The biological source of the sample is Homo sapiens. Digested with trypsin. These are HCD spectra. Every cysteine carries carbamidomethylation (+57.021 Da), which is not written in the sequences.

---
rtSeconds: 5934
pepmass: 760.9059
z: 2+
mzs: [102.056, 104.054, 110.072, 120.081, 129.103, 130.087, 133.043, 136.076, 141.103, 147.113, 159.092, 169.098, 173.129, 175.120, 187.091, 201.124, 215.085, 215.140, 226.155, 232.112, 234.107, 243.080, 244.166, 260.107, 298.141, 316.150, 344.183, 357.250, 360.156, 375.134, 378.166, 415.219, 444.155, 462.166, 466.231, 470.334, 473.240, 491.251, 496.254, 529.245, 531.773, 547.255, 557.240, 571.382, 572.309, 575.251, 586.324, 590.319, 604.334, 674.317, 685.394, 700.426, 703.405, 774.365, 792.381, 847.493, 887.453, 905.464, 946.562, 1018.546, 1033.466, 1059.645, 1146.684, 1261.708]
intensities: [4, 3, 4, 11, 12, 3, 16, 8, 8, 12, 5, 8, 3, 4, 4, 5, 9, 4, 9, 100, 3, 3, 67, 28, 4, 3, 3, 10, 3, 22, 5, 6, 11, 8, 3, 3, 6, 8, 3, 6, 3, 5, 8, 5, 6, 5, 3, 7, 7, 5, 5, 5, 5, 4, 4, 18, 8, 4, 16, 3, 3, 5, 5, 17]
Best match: CVDSLVFETLIPK [very strong]
Theoretical neutral mass: 1519.7956 Da | Precursor mass error: +1.1 ppm | Intensity explained: 77% | Cleavages seen: 11 of 12 | Taxon: Homo sapiens | Observed mass: 1519.797 Da | Order taken from the database: C1-V2
Ion assignments:
| m/z | ion |
|---|---|
| 102.056 | imm(E) |
| 120.081 | imm(F) |
| 129.103 | y1-H2O |
| 130.087 | y1-NH3 |
| 133.043 | a1 |
| 147.113 | y1 |
| 173.129 | int. SL-CO |
| 201.124 | int. SL |
| 215.140 | int. TL |
| 226.155 | y2-H2O |
| 232.112 | a2 |
| 244.166 | y2 |
| 260.107 | b2 |
| 298.141 | int. DSL-H2O |
| 316.150 | int. DSL |
| 344.183 | int. ETL |
| 357.250 | y3 |
| 360.156 | int. FET-H2O |
| 375.134 | b3 |
| 378.166 | int. FET |
| 415.219 | int. VDSL |
| 444.155 | b4-H2O |
| 462.166 | b4 |
| 470.334 | y4 |
| 491.251 | int. FETL |
| 547.255 | a5 |
| 557.240 | b5-H2O |
| 571.382 | y5 |
| 575.251 | b5 |
| 674.317 | b6 |
| 700.426 | y6 |
| 847.493 | y7 |
| 946.562 | y8 |
| 1033.466 | b9-H2O |
| 1059.645 | y9 |
| 1146.684 | y10 |
| 1261.708 | y11 |